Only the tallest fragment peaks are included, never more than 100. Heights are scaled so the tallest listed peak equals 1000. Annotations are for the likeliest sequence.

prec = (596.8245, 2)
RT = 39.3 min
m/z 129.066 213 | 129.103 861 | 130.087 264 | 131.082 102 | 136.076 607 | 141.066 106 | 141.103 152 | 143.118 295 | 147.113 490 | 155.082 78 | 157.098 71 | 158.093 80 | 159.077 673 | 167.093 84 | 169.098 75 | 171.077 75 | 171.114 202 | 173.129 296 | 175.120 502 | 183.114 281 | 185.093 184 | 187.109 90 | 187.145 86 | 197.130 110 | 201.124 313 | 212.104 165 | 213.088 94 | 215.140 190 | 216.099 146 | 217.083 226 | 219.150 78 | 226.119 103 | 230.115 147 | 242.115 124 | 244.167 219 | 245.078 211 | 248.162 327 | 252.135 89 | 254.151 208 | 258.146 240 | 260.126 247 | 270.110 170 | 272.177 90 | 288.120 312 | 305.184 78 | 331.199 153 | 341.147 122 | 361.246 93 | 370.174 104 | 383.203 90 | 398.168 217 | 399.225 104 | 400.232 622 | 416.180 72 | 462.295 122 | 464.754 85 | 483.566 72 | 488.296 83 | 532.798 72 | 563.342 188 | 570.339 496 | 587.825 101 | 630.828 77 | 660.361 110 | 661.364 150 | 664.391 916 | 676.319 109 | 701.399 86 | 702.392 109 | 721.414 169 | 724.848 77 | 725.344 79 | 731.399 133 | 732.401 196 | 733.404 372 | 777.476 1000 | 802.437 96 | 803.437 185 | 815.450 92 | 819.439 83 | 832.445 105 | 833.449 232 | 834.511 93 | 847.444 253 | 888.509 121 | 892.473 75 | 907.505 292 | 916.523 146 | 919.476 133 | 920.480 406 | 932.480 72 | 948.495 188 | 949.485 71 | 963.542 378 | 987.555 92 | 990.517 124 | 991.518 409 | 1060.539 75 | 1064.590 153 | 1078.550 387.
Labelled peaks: 147.113: y1; 248.162: y2; 361.246: y3; 462.295: y4; 563.342: y5; 664.391: y6; 777.476: y7; 963.542: y8; 1064.590: y9; 532.798: y9(2+); 129.066: b2; 230.115: b3; 416.180: b4; 129.103: y1-18; 130.087: y1-17; 212.104: b3-18; 398.168: b4-18; 587.825: prec-18(2+)
Top hit: GATE(cam)ITTTITK (very likely, 90%)
Molecular formula: C50H89N13O20 | Error: -0.2 ppm | Matched intensity: 28% | Backbone bonds with an ion: 9 of 10 | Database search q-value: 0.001 | Source protein: Alpha-2-macroglobulin (A2M, Q7SIH1) | Order not fixed by the main ion series: G1-A2

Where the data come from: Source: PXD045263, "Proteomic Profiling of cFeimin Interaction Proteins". Organism(s): Homo sapiens. The sample: strain: HSkMC; material: skeletal muscle cells; genotype: overexpression of Flag-tagged cFeimin; treatment: adenoviral infection; bait Flag-cFeimin; time: 48 h differentiation; extract: anti-Flag (DYKDDDK) agarose pull-down; fraction: gel region 50-75 kDa. The protease here was trypsin. Fragmentation was carried out by HCD, with Orbitrap Fusion as the instrument.